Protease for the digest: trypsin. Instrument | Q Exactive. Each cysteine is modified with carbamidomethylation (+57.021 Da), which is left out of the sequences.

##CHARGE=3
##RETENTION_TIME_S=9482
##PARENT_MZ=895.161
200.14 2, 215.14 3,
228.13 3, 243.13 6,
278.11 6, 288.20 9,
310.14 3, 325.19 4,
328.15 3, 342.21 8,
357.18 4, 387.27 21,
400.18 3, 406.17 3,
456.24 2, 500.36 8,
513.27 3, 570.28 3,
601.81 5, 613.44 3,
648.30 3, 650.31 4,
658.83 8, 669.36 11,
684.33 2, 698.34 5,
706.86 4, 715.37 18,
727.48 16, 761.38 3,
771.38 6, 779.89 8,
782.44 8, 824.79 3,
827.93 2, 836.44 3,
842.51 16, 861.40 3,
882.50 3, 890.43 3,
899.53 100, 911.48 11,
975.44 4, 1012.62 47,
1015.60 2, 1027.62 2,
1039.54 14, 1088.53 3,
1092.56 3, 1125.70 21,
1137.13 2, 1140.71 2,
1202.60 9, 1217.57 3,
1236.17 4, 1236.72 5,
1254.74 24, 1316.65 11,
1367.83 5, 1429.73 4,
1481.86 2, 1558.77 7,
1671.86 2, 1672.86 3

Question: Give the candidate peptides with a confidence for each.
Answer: {"KVNPTELEQYNIEILGDNLIVIR": "99%"}

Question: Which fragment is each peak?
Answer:
288.20,y2
387.27,y3
500.36,y4
613.44,y5
727.48,y6
842.51,y7
899.53,y8
1012.62,y9
1125.70,y10
1254.74,y11
1367.83,y12
1481.86,y13
342.21,b3
669.36,b6
782.44,b7
911.48,b8
456.24,b8 2+
1039.54,b9
1202.60,b10
601.81,b10 2+
1316.65,b11
658.83,b11 2+
1429.73,b12
715.37,b12 2+
1558.77,b13
779.89,b13 2+
1671.86,b14
836.44,b14 2+
1092.56,b19 2+
882.50,y8-NH3
1236.72,y11-H2O
325.19,b3-NH3
650.31,b11-NH3 2+
706.86,b12-NH3 2+
771.38,b13-NH3 2+
200.14,int(NI-CO)
215.14,int(EL-CO)
228.13,int(NI)
243.13,int(EL)
278.11,int(YN)
310.14,int(PTE-H2O)
328.15,int(PTE)
357.18,int(NIE)
400.18,int(LGDN)
406.17,int(QYN)
570.28,int(PTELE)
698.34,int(PTELEQ)
1672.86,b14 M+1